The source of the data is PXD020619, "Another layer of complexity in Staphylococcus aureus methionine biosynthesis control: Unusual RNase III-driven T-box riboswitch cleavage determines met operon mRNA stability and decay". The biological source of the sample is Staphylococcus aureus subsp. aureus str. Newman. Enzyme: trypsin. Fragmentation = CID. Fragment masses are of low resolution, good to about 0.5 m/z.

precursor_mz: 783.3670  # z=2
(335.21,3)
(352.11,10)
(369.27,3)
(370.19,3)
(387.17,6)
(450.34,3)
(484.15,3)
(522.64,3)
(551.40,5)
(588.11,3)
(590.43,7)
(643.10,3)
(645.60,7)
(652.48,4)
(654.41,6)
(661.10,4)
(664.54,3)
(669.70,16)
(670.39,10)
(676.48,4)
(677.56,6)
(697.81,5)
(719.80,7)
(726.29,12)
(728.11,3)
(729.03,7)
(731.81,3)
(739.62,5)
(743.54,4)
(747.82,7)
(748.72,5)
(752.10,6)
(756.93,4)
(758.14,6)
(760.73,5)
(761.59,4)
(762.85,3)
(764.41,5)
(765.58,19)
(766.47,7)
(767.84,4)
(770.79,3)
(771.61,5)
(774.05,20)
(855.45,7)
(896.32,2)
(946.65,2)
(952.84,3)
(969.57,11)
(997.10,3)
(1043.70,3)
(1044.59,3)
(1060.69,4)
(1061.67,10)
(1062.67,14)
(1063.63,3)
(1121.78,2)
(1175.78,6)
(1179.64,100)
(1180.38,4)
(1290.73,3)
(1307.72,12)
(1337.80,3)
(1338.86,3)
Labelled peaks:
* 335.21 = y3
* 369.27 = b3-H2O
* 370.19 = b3-NH3
* 387.17 = b3
* 450.34 = y4
* 590.43 = y10++
* 654.41 = y11++
* 726.29 = y6
* 855.45 = y7
* 969.57 = y8
* 1179.64 = y10
* 1290.73 = y11-NH3
* 1307.72 = y11
Proposed peptides:
1. [Carbamidomethyl]-NSQPLNEYIDGMK, 85%
Modifications: carbamidomethylation on the N-terminus; Monoisotopic mass: 1564.7192 Da; Precursor error: +0.2 ppm; Cleavages seen: 7 of 12; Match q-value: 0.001; Precursor neutral mass: 1564.719 Da; Stretches of unproven order: N1-S2, P4-L5, Y8-I9, G11-K13